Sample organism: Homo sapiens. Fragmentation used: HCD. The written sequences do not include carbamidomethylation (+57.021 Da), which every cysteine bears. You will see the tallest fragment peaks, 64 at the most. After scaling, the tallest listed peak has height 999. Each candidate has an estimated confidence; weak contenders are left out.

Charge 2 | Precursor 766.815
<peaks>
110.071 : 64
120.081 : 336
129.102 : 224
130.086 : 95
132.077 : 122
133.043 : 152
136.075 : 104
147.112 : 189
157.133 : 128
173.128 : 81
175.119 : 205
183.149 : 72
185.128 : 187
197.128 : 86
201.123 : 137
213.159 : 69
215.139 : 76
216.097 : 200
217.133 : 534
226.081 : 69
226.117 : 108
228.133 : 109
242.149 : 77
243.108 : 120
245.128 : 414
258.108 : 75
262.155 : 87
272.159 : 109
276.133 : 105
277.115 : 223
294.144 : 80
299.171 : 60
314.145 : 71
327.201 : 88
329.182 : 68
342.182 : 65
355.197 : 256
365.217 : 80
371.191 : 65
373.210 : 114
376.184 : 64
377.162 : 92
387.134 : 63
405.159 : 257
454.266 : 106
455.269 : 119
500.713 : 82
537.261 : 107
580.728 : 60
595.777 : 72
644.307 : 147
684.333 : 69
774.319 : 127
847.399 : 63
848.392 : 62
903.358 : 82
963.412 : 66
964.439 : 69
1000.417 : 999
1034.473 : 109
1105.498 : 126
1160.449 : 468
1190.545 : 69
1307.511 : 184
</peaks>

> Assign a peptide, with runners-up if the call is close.
GAPFCPECYFER [0.99]

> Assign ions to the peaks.
ion	m/z
y1 +R	175.119
y5	774.319
y6 +E	903.358
y7 +P	1000.417
y7(2+)	500.713
y8 +C	1160.449
y8(2+)	580.728
y9 +F	1307.511
b3 +GAP	226.117
int CPE	387.134
int PFC	405.159
imm F	120.081
imm C(cam)	133.043
imm Y	136.075

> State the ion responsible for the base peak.
You are looking at y7 at m/z 1000.417, which corresponds to the last 7 residues (PECYFER), charge 1+.

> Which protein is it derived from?
Transforming growth factor beta-1-induced transcript 1 protein (TGFB1I1, O43294), residues 271 to 282.

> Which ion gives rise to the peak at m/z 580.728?
At m/z 580.728: y8(2+), corresponding to the last 8 residues (CPECYFER), charge 2+.

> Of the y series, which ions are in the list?
y1, y5, y6, y7, y8 and y9.